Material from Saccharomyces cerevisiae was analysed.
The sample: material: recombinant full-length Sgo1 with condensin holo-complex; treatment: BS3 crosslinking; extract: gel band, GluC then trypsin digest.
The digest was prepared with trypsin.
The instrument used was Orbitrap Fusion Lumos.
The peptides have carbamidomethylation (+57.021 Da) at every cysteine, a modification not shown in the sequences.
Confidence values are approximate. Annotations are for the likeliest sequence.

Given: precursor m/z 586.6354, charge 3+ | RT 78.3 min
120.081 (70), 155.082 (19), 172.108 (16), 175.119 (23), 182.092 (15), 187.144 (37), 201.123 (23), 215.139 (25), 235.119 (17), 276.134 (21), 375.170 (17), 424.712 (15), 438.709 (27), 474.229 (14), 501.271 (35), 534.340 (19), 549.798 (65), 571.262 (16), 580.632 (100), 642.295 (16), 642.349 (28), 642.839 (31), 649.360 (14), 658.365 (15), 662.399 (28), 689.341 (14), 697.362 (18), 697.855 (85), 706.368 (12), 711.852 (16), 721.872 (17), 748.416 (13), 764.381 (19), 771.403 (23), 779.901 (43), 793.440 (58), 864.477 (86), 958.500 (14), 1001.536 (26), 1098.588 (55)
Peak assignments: y1 (175.119), y4 (534.340), y5 (662.399), y6 (793.440), y7 (864.477), y8 (1001.536), y8++ (501.271), y9 (1098.588), y9++ (549.798), y12++ (706.368), y13++ (779.901), y12-NH3++ (697.855), b2-H2O (182.092), b5-H2O (571.262), b6-H2O (642.295), b8-H2O++ (438.709), b9-H2O++ (474.229), a2 (172.108), precursor-H2O+++ (580.632), int. PH (235.119), int. FQ (276.134), Imm-F (120.081)
Candidate: QAFQNAPHAMQFVIR, very strong
PTMs: none; Theoretical neutral mass: 1756.8831 Da; Backbone bonds with an ion: 9 of 14; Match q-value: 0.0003; Neutral mass: 1756.884 Da